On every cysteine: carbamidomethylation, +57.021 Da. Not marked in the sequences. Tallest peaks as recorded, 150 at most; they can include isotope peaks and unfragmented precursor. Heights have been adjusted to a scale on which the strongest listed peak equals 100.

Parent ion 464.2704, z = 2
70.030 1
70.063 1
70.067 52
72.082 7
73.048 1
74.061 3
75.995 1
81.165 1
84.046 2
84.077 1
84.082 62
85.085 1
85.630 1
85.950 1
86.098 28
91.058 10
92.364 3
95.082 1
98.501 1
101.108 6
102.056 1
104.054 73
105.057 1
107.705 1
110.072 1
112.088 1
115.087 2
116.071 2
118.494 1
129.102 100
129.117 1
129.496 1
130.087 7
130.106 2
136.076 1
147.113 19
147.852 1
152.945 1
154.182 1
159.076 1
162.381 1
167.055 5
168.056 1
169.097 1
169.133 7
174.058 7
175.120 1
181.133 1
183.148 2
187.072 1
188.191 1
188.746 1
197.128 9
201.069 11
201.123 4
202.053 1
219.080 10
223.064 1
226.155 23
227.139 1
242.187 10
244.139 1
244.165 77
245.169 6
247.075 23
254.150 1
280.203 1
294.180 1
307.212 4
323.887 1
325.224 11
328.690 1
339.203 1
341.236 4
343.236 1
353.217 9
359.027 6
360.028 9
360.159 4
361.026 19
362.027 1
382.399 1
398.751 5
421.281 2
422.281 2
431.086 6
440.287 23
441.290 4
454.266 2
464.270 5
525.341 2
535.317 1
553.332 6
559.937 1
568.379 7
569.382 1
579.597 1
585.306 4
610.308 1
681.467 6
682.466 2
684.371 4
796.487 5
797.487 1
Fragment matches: imm(P) = 70.067; imm(V) = 72.082; imm(K-NH3) = 84.082; imm(K-NH3) isotope = 85.085; imm(L/I) = 86.098; imm(K) = 101.108; imm(M) = 104.054; imm(M) isotope = 105.057; y1-H2O = 129.102; y1-NH3 = 130.087; y1 = 147.113; internal PV-CO = 169.133; internal PV = 197.128; a2 = 219.080; y2-H2O = 226.155; y2-NH3 = 227.139; internal LK = 242.187; y2 = 244.165; y2 isotope = 245.169; b2 = 247.075; internal PVP = 294.180; y3-H2O = 325.224; y6++ = 341.236; y3 = 343.236; b3 = 360.159; y7++ = 398.751; y4 = 440.287; y4 isotope = 441.290; internal DLKP = 454.266; parent++ = 464.270; y5 = 568.379; y5 isotope = 569.382; b5 = 585.306; y6 = 681.467; y6 isotope = 682.466; b6 = 684.371; y7 = 796.487; y7 isotope = 797.487
Ranking:
- MDLKPVPK, 99%
Modified residues: none
Molecular formula: C42H74N10O11S
Precursor mass error: +0.3 ppm
Share of listed intensity explained: 79%
Bonds covered: 7 of 7
Precursor neutral mass: 926.526 Da

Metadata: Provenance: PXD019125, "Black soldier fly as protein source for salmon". Taxonomy: Salmo salar. Experimental condition: material: skin mucus; time: 7 weeks of feeding. Proteolysis was carried out with trypsin. Instrument: Q Exactive; fragmentation: HCD.